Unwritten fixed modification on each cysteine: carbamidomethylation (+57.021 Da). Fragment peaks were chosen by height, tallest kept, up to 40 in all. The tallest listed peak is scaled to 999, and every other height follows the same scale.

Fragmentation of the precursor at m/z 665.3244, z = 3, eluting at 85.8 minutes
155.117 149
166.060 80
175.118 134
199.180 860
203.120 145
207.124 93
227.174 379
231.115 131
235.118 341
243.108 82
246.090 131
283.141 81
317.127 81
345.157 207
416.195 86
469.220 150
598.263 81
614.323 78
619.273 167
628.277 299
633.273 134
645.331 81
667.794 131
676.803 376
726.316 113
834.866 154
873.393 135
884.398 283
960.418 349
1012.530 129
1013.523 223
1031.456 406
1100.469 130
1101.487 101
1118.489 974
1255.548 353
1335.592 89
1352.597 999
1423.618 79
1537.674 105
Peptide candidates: unassigned
Measured neutral mass: 1992.951 Da

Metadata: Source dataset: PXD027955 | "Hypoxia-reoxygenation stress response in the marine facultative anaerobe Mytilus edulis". Origin (species): Mytilus edulis. The sample: material: digestive gland mitochondria; extract: phosphoprotein enrichment; treatment: hypoxia-reoxygenation (10 min anoxia, 15 min reoxygenation). The peptides result from digestion with trypsin. Acquisition was done on Q Exactive.